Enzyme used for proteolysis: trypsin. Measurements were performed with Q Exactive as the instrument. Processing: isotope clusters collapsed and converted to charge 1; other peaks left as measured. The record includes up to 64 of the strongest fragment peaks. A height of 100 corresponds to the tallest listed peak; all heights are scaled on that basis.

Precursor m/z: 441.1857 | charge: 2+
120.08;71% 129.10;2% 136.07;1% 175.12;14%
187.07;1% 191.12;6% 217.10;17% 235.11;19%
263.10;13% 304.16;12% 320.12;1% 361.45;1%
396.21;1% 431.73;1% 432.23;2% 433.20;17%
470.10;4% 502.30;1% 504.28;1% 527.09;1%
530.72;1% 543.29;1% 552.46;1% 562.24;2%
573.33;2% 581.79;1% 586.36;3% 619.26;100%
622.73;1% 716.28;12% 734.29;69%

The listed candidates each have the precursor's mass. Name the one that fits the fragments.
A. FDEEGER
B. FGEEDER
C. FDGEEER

Option C. Matched b and y ions by option: 5 for A, 3 for B and 8 for C.

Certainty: very high
Fragment assignments: [(120.08, "immonium F"), (175.12, "y1"), (187.07, "int GE"), (235.11, "a2"), (263.10, "b2"), (304.16, "y2"), (320.12, "b3"), (433.20, "y3"), (562.24, "y4"), (619.26, "y5"), (716.28, "y6-H2O"), (734.29, "y6")]